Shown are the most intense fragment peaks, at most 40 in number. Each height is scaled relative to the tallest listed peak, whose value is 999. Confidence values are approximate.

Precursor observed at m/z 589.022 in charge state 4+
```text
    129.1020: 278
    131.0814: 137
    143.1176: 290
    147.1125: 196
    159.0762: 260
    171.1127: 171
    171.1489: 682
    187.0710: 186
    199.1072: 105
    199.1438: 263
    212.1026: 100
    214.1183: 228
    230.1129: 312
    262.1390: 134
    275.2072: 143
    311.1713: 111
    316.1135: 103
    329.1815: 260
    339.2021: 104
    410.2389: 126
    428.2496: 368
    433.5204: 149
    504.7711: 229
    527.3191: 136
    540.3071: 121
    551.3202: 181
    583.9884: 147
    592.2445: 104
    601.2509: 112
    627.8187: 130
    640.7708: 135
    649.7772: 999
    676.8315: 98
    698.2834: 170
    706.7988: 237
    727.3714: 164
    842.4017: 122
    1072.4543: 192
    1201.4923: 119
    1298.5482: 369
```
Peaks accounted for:
| m/z | ion |
|---|---|
| 147.1125 | y1 |
| 275.2072 | y2 |
| 727.3714 | y6 |
| 842.4017 | y7 |
| 1072.4543 | y9 |
| 1201.4923 | y10 |
| 601.2509 | y10²⁺ |
| 1298.5482 | y11 |
| 649.7772 | y11²⁺ |
| 433.5204 | y11³⁺ |
| 706.7988 | y12²⁺ |
| 199.1438 | b2 |
| 428.2496 | b5 |
| 527.3191 | b6 |
| 129.1020 | y1-H2O |
| 592.2445 | y10-H2O²⁺ |
| 640.7708 | y11-H2O²⁺ |
| 698.2834 | y12-NH3²⁺ |
| 339.2021 | b4-H2O |
| 410.2389 | b5-H2O |
| 171.1489 | a2 |
| 131.0814 | SA-CO internal |
| 143.1176 | AV-CO internal |
| 159.0762 | SA internal |
| 171.1127 | AV internal |
| 187.0710 | EG internal |
| 212.1026 | NP internal |
| 214.1183 | VN internal |
| 230.1129 | SAA internal |
| 311.1713 | VNP internal |
| 316.1135 | EGE internal |
| 329.1815 | VSAA internal |
Rank 1: VVSAAVEGEVNPEDDDHEGEKK (99%)
Chemical formula: C97H153N27O41; Monoisotopic mass: 2352.0717 Da; Share of listed intensity explained: 86%; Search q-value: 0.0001; Observed mass: 2352.059 Da

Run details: Sampled organism(s): Marchantia polymorpha. Peptides were produced with trypsin as the protease. Spectra from Orbitrap Exploris 480, fragmentation method HCD.